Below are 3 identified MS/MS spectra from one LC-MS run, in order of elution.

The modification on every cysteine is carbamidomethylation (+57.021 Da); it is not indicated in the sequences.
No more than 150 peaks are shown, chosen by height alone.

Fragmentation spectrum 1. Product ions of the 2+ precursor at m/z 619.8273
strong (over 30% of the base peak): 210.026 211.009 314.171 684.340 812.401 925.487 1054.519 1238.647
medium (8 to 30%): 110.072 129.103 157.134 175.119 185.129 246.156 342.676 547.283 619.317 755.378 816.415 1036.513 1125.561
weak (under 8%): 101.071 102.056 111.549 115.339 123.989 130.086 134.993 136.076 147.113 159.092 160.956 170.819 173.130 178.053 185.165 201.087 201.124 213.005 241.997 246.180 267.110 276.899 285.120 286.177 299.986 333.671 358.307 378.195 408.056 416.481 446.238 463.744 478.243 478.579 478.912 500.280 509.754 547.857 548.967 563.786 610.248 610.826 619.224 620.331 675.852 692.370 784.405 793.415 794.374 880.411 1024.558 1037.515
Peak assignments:
mz,ion
175.119,y1
246.156,y2
446.238,y4
547.283,y5
684.340,y6
342.676,y6^2
755.378,y7
378.195,y7^2
812.401,y8
925.487,y9
1054.519,y10
1125.561,y11
185.129,b2
314.171,b3
692.370,b7
793.415,b8
333.671,y6-H2O^2
1036.513,y10-H2O
157.134,a2
286.177,a3
610.826,precursor-H2O^2
1238.647,precursor
201.087,internal AE
102.056,Imm-E
110.072,Imm-H
1037.515,y10-H2O+i
Top candidate: LAEIGAHTAEAR - 99%
Protein: ABC transporter, ATPbinding domain containing protein (ACA1_037080, L8H021)
Protein's organism: Acanthamoeba castellanii

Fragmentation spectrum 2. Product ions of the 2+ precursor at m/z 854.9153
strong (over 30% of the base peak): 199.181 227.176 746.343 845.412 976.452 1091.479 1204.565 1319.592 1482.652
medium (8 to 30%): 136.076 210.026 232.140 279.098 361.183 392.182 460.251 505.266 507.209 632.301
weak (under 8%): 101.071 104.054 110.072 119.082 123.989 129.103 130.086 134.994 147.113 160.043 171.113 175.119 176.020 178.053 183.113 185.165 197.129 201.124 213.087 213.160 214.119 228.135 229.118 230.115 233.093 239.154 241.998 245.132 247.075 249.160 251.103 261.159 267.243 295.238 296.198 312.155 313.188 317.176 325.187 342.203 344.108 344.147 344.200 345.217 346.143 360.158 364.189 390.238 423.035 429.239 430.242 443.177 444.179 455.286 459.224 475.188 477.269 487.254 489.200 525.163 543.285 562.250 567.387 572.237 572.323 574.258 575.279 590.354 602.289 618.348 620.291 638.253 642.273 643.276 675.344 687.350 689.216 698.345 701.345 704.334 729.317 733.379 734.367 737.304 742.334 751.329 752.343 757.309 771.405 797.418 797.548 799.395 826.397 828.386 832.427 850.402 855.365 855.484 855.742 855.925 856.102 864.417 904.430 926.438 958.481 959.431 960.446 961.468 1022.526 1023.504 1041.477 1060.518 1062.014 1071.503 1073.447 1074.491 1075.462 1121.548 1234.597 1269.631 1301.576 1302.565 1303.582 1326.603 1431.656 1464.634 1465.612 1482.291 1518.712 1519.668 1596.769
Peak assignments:
mz,ion
175.119,y1
232.140,y2
361.183,y3
460.251,y4
575.279,y5
632.301,y6
746.343,y7
845.412,y8
976.452,y9
1091.479,y10
1204.565,y11
1319.592,y12
1482.652,y13
227.176,b2
390.238,b3
505.266,b4
618.348,b5
733.379,b6
864.417,b7
729.317,y7-NH3
828.386,y8-NH3
959.431,y9-NH3
1301.576,y12-H2O
1302.565,y12-NH3
1464.634,y13-H2O
487.254,b4-H2O
199.181,a2
477.269,a4
590.354,a5
201.124,internal DL-CO
214.119,internal VN
229.118,internal DL
247.075,internal DM
251.103,internal YD-CO
279.098,internal YD
344.147,internal DLD
346.143,internal DMV
360.158,internal LDM
392.182,internal IYD
459.224,internal LDMV
475.188,internal DLDM
507.209,internal YDLD
104.054,Imm-M
136.076,Imm-Y
Top candidate: LIYDLDMVNGDVEGR - 99%
Protein: Choice-of-anchor A domain-containing protein (ACA1_164810, L8GRM4)
Protein's organism: Acanthamoeba castellanii

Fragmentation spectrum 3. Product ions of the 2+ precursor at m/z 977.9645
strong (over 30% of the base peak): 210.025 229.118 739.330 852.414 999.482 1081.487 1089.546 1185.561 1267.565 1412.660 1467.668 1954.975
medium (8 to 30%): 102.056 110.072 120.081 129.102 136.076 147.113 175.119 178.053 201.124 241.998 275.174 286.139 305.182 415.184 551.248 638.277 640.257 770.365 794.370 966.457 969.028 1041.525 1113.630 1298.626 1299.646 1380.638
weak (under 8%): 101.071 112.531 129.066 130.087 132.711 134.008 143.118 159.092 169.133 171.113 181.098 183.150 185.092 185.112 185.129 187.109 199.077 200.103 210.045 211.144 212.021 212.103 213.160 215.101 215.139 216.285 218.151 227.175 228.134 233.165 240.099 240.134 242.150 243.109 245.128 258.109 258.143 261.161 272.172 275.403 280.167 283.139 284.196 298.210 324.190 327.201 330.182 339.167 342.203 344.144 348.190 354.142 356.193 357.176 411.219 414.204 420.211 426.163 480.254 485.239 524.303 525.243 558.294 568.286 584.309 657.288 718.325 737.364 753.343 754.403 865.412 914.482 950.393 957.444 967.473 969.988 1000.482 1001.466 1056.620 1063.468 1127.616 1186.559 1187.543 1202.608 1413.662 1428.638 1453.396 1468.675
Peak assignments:
mz,ion
147.113,y1
218.151,y2
305.182,y3
420.211,y4
551.248,y5
638.277,y6
739.330,y7
852.414,y8
999.482,y9
1185.561,y10
1298.626,y11
286.139,b3
415.184,b4
657.288,b6
770.365,b7
129.102,y1-H2O
130.087,y1-NH3
201.124,y2-NH3
640.257,b6-NH3
753.343,b7-NH3
1299.646,b11-H2O
258.143,a3
339.167,internal VEQ-H2O
344.144,internal DVE
356.193,internal QNL
357.176,internal VEQ
101.071,Imm-Q
102.056,Imm-E
120.081,Imm-F
159.092,Imm-W
1000.482,y9+i
1186.559,y10+i
Top candidate: ADVEQNLWFITSMDSAK - 99%
Protein: General stress protein 26 (ACA1_116880, L8H4X0)
Protein's organism: Acanthamoeba castellanii

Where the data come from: Species sampled: Acanthamoeba castellanii str. Neff. Sample conditions: strain: Neff; material: purified mature cyst walls. Protein digestion was performed with trypsin.